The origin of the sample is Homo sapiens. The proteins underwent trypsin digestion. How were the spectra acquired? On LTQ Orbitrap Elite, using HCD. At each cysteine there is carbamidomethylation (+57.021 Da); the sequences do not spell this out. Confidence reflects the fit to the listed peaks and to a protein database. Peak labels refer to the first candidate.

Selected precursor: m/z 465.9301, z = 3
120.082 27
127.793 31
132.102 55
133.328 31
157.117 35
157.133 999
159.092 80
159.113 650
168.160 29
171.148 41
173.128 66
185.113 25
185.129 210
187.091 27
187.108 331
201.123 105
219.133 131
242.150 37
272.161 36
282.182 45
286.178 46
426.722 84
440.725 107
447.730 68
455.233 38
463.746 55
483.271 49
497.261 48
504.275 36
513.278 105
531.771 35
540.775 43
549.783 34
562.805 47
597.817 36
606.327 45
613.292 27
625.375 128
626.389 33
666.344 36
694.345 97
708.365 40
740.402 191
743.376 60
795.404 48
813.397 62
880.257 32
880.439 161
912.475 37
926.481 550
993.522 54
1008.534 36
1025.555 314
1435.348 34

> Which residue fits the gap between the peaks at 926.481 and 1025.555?
Taking the difference yields 99.074, in agreement with valine (V), residue mass 99.068.

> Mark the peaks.
y1 132.102, a2 157.133, imm(W) 159.092, int. SV-CO 159.113, b2 185.129, int. SV 187.108, y2-H2O 201.123, y2 219.133, b3 272.161, y7-NH3 2+ 455.233, y7 2+ 463.746, y8-H2O 2+ 504.275, y8 2+ 513.278, y10-NH3 2+ 597.817, y10 2+ 606.327, y5 625.375, y6 740.402, y7 926.481, y8-NH3 1008.534, y8 1025.555

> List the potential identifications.
- ALSVVWDRHLSI 99%

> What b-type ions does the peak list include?
b2 and b3.

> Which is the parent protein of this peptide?
von Willebrand factor (VWF, P04275), residues 969 to 980.